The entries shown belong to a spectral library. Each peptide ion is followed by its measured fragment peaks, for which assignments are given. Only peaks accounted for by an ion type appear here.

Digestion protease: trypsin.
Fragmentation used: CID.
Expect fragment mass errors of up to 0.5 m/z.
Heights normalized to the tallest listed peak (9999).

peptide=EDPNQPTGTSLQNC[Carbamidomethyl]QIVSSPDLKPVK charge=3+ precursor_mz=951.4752
584.08 | 910 b5
585.08 | 304 b5 13C
870.41 | 9999 y24+++
1007.37 | 203 y18++
1035.99 | 558 y19++
1135.04 | 7050 b21++ or y21++
1198.98 | 209 y22++
Chance of being right: 98%

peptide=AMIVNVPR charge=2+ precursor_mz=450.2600
175.01 | 2820 y1
203.04 | 4497 b2
272.02 | 3271 y2
316.02 | 2420 b3
349.09 | 5756 y6++
371.18 | 1369 y3
415.03 | 4787 b4
440.86 | 9999 parent-H2O++
485.11 | 4118 y4
486.07 | 1211 y4 13C
584.18 | 5761 y5
585.06 | 2903 y5 13C
628.17 | 2088 b6
697.20 | 9120 y6
Chance of being right: 98%